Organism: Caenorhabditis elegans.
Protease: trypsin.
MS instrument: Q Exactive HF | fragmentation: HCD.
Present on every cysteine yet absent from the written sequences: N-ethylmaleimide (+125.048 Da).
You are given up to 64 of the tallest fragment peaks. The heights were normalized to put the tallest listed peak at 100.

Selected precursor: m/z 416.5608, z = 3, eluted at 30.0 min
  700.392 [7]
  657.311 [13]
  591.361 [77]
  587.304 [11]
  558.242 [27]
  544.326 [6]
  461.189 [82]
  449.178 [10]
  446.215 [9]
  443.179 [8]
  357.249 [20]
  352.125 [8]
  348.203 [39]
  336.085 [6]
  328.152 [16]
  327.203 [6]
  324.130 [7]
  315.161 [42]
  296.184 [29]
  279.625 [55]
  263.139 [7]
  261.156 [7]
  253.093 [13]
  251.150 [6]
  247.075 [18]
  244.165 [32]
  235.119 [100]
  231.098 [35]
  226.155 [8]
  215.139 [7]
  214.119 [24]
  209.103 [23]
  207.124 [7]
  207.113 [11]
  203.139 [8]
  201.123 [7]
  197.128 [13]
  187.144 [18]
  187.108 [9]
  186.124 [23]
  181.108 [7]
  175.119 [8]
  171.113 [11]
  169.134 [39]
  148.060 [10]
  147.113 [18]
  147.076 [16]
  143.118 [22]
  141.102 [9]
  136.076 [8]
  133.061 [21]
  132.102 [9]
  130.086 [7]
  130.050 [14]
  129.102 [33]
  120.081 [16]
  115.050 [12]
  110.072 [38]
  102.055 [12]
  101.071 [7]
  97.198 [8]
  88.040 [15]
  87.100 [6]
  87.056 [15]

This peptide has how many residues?
A total of 11 residues.

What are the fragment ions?
147.113,y1 +K
244.165,y2 +P
357.249,y3 +L
591.361,y5 +PH
296.184,y5 2+
209.103,b2 +HA
461.189,b4 +HD
231.098,b4 2+
558.242,b5 +P
279.625,b5 2+
657.311,b6 +V
446.215,b8 2+ +PH
129.102,y1-H2O
130.086,y1-NH3
226.155,y2-H2O
328.152,b3-H2O
443.179,b4-H2O
181.108,a2
169.134,int. PV-CO
197.128,int. PV
207.124,int. PH-CO
235.119,int. PH
251.150,int. HL
253.093,int. HD
324.130,int. AHD
348.203,int. PHL
544.326,int. PVPHL
88.040,immonium D
110.072,immonium H

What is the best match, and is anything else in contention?
HAHDPVPHLPK
Conf.: very strong, 99%
Competing matches: none

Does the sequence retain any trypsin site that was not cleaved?
Missed cleavages: none.